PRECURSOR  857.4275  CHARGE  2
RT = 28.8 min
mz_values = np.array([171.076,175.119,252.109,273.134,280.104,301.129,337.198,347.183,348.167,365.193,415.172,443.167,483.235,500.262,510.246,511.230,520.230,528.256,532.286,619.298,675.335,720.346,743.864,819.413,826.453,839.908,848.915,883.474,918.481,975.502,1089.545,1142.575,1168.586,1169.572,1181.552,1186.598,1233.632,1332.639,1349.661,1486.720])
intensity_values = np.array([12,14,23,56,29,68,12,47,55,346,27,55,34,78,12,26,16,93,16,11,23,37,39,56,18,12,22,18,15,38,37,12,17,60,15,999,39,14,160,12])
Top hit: INHYPNGVVTVNC(cam)AR (confident, 99%)
Mods: carbamidomethylation on C13
Formula: C73H116N24O22S
Explained intensity: 90%
Backbone bonds with an ion: 11 of 14
Source protein: Periostin (POSTN, Q15063)
Location: 196-210
Observed mass: 1712.840 Da
Stretches of unproven order: I1-N2, N12-A14
Peak assignments: 1186.60: y11; 365.19: b3; 1349.66: y12; 528.26: b4; 500.26: a4; 301.13: HY internal; 1169.57: y11-NH3; 273.13: HY-CO internal; 819.41: y7; 348.17: b3-NH3; 347.18: b3-H2O; 743.86: y13++; 975.50: y9; 1089.55: y10; 720.35: y6; 415.17: NHY internal; 511.23: b4-NH3; 675.34: y12++; 252.11: NH internal; 848.92: prec-NH3++; 1168.59: y11-H2O; 520.23: y4; 918.48: y8; 175.12: y1; 1332.64: y12-NH3; 337.20: a3; 510.25: b4-H2O; 1486.72: y13; 619.30: y5

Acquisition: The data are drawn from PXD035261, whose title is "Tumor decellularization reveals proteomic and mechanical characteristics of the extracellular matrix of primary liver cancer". Organism of origin: Homo sapiens. Digest: trypsin. Peptides were fragmented with HCD and the spectra were recorded on Orbitrap Fusion Lumos.